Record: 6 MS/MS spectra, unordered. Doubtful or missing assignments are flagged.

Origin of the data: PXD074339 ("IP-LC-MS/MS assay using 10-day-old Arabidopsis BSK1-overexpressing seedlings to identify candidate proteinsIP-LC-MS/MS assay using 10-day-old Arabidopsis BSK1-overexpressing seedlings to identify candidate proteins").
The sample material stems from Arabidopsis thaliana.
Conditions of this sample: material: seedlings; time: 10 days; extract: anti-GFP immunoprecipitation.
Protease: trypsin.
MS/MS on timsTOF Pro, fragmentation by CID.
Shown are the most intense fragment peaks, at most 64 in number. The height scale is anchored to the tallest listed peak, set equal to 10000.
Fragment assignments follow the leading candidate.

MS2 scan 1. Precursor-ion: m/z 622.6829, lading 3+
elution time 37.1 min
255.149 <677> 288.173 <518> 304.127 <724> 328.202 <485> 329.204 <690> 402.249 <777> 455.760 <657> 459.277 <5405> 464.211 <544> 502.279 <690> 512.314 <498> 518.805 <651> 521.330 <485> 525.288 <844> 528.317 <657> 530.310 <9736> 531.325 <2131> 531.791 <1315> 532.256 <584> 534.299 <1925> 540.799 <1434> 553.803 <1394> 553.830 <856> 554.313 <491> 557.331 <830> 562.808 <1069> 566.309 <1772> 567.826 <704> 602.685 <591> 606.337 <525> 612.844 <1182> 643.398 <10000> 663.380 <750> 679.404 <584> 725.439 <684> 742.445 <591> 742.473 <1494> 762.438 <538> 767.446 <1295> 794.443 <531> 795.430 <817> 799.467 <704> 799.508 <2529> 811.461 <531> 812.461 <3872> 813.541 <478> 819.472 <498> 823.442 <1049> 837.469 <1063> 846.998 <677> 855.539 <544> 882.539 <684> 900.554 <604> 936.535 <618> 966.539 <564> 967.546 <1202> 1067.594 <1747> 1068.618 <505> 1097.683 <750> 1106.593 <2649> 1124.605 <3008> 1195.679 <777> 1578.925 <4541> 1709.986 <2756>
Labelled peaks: y4+ = 402.249, y5+ +G = 459.277, y6+ +A = 530.310, y7+ +I = 643.398, y8+ +V = 742.473, y10+ +TG = 900.554, y17+ = 1578.925, y18+ +M = 1709.986, b4+ = 557.331, b7+ +PAS = 812.461, b9+ +PG = 966.539, b10+ +T = 1067.594, b10++ = 534.299, b11+ +G = 1124.605, b11++ = 562.808, y3-NH3+ = 328.202, y8-NH3+ = 725.439, y10-H2O+ = 882.539, y12-H2O++ = 518.805, y14-NH3+ = 1195.679, b7-H2O+ = 794.443, b7-NH3+ = 795.430, b10-H2O++ = 525.288, b11-H2O+ = 1106.593, b11-H2O++ = 553.803, b18-H2O++ = 837.469
Proposed sequence: (cam)-VMLRPASPGTGVIAGGAVR (outside chance); VM(cam)LRPASPGTGVIAGGAVR (outside chance)

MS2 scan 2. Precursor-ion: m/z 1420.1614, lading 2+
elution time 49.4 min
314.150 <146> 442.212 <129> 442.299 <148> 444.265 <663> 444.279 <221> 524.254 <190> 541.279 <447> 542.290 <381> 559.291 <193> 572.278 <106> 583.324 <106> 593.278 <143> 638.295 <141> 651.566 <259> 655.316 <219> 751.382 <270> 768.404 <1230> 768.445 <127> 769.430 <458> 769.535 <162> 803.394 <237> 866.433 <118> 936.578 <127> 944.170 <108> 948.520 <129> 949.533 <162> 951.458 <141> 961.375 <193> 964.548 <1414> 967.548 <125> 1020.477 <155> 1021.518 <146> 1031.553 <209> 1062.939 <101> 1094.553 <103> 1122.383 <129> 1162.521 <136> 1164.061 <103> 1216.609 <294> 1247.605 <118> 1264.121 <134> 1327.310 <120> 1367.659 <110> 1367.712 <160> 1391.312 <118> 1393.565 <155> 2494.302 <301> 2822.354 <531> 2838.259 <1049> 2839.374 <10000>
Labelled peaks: y4+ = 444.265, y5+ +D = 559.291, y9+ = 1020.477, y11+ +PV = 1216.609, b3+ +(cam)-GAQ = 314.150, b4+ +Q = 442.212, b5+ +V = 541.279, b6+ +N = 655.316, b7+ +L = 768.404, b9+ +PV = 964.548, b5-NH3+ = 524.254, b6-NH3+ = 638.295, b7-NH3+ = 751.382, precursor+ = 2839.374
Proposed sequence: (cam)-GAQQVNLPVPEGC(cam)TDPVAENFDPTAR (uncertain)

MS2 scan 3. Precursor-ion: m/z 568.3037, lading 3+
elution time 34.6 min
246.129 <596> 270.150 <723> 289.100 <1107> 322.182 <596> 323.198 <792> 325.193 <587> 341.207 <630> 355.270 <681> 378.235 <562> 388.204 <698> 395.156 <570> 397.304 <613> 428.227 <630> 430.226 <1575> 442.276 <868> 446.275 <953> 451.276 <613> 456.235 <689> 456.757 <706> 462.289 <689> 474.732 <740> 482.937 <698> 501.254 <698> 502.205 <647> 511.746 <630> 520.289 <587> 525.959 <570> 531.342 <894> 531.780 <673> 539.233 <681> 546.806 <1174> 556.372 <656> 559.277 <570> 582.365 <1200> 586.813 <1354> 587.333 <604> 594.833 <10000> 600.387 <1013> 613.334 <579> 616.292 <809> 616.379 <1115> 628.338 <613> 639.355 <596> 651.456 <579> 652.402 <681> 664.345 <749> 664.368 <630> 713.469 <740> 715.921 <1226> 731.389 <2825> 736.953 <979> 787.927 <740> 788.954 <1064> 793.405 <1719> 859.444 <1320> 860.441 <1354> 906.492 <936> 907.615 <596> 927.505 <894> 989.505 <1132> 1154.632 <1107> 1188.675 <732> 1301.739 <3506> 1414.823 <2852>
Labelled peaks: y9++ = 594.833, y10+ +L = 1301.739, y11+ +L = 1414.823, y12++ +C(cam) = 787.927, b3+ +GAC(cam) = 289.100, b9++ = 520.289
Proposed sequence: GAC(cam)LLPK(cam)IETMREK (uncertain)

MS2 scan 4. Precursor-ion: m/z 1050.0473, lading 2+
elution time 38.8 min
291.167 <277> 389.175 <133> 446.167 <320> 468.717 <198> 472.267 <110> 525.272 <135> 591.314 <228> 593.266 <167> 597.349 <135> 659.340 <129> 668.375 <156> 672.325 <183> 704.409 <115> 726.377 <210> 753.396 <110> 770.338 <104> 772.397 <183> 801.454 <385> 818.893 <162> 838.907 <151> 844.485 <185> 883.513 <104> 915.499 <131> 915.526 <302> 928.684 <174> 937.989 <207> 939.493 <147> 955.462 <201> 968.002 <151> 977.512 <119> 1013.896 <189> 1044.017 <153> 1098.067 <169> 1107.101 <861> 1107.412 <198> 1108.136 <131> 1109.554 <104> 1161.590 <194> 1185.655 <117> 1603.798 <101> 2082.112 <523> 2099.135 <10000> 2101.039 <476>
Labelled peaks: y3+ +GSK = 291.167, y5+ +K(cam)D = 591.314, y7+ +PI = 801.454, y8+ +N = 915.499, b6+ = 672.325, y4-NH3+ = 389.175, b5-H2O+ = 525.272, b18-H2O++ = 968.002
Proposed sequence: IINSDEVQSVVNPIK(cam)DGSK (outside chance); IINSDEVQSVVNPIKD(cam)GSK (outside chance)

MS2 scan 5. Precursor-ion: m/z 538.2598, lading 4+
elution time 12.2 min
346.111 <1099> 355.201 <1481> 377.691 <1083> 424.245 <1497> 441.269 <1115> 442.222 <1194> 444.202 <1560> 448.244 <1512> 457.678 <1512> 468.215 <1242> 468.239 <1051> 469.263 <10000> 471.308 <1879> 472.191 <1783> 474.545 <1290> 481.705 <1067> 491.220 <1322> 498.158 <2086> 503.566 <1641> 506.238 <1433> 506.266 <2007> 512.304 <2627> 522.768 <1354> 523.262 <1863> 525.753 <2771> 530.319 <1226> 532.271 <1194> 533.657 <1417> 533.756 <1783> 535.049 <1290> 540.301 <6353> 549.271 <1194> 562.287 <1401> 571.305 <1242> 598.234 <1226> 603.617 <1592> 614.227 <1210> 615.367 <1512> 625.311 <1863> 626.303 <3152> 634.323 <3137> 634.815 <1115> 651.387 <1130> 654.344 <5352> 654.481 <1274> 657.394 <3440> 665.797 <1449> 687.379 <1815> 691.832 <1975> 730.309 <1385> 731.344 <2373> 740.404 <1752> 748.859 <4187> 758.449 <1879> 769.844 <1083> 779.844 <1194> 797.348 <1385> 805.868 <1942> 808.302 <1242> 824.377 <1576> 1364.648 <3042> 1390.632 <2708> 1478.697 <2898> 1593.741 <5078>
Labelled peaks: y4+ = 471.308, y5+ +W = 657.394, y6+ +T = 758.449, y7++ +H = 448.244, y10++ +QED = 634.323, y11++ +D = 691.832, y12++ +N = 748.859, y13++ +N = 805.868, b4+ = 469.263, b5+ +A = 540.301, b6+ +N = 654.344, b9++ +NDQ = 506.238, y10-H2O++ = 625.311, y11-H2O+ = 1364.648, y12-H2O+ = 1478.697, y13-NH3+ = 1593.741, y13-NH3++ = 797.348, b5-NH3+ = 523.262, precursor-H2O++++ = 533.756
Proposed sequence: RPSQANNDQEDHTWKRPA (probable)

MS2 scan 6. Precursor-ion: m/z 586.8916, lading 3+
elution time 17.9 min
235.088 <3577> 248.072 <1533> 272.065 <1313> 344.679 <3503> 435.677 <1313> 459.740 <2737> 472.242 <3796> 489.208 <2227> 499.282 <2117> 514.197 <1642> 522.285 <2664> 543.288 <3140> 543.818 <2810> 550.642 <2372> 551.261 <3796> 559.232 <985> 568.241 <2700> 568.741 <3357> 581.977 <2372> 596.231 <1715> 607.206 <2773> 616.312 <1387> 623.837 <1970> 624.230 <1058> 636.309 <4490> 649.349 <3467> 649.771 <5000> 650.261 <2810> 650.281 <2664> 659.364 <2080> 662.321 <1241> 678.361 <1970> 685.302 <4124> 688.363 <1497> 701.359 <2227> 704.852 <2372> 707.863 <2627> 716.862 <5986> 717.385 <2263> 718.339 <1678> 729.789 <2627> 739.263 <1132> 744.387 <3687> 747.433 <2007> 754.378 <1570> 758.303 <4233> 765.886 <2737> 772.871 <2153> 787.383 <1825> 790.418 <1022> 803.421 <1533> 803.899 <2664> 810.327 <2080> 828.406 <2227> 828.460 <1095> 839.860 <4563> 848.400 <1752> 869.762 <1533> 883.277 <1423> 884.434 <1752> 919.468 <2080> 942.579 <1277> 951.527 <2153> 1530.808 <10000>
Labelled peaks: y6+ = 688.363, y6++ = 344.679, y10++ = 568.241, y11++ +Y = 649.771, y12++ +C(cam) = 729.789, y13++ +G = 758.303, y10-H2O++ = 559.232, y10++ 13C = 568.741
Proposed sequence: GGEGC(cam)YN(deam)C(cam)GDTGHFAR (favoured)